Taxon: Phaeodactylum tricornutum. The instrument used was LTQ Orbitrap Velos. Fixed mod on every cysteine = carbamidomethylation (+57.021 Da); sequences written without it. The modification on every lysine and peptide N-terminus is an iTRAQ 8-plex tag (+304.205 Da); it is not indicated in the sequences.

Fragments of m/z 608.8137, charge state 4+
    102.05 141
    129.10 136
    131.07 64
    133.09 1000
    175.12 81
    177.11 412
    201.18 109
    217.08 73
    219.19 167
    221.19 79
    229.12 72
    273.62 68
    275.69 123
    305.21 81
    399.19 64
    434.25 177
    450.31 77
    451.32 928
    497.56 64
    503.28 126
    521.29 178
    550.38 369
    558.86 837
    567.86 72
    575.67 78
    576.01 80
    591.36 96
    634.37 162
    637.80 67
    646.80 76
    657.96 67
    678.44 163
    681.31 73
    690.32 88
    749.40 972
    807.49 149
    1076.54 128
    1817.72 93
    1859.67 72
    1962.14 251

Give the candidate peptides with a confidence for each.
ESLDPTESM(ox)SEVEGAVK, probability 0.95

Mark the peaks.
m/z 451.32: y1
m/z 550.38: y2
m/z 275.69: y2(2+)
m/z 678.44: y4
m/z 807.49: y5
m/z 434.25: b1
m/z 521.29: b2
m/z 634.37: b3
m/z 749.40: b4
m/z 1076.54: b7
m/z 503.28: b2-18
m/z 217.08: int. ES
m/z 229.12: int. LD
m/z 102.05: Imm-E
m/z 305.21: intact tag